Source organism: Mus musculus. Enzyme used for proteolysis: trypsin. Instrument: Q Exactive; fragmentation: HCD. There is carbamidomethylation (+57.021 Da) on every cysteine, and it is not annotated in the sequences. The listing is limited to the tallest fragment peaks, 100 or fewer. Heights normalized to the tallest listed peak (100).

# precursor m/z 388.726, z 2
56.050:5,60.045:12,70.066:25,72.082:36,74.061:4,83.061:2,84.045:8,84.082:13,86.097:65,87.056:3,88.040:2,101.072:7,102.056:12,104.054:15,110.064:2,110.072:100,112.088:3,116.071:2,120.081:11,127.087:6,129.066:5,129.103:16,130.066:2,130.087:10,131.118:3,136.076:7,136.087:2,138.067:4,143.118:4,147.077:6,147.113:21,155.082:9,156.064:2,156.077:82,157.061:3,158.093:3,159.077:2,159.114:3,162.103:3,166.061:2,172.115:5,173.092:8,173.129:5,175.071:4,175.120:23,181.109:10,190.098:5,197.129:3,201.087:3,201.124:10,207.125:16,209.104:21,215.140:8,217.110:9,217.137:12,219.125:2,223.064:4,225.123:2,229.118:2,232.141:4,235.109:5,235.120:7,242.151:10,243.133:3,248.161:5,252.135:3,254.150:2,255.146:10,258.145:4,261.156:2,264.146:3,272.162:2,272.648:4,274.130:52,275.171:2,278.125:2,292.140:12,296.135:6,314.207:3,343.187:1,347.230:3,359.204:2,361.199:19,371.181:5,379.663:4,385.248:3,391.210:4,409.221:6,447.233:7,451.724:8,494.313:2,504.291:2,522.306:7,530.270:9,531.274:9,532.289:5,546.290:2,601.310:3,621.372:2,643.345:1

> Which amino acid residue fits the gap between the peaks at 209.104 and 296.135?
The match is serine (S): gap 87.031, residue mass 87.032.

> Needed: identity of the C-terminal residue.
That is histidine (H).

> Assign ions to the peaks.
y1 +H = 156.077, y2 +V = 255.146, b2 +HA = 209.104, b3 +S = 296.135, b4 +I = 409.221, b5 +L = 522.306, b6 +V = 621.372, y1-H2O = 138.067, b3-H2O = 278.125, b4-H2O = 391.210, b5-H2O = 504.291, a2 = 181.109, a5 = 494.313, internal-ASI-H2O = 254.150, internal-ASI = 272.162, internal-SIL = 314.207, internal-ASIL = 385.248, imm S = 60.045, imm V = 72.082, imm L/I = 86.097, imm H = 110.072

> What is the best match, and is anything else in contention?
HASILVH
Assignment confidence: very likely, 90%
Other contenders: none close

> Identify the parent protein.
Receptor-type tyrosine-protein phosphatase C (Ptprc, P06800), residues 1150 to 1156 (shared; other genes: 1).

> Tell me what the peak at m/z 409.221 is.
Peak at m/z 409.221, assigned b4: the first 4 residues (HASI), charge 1+.

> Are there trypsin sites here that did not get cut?
There are none.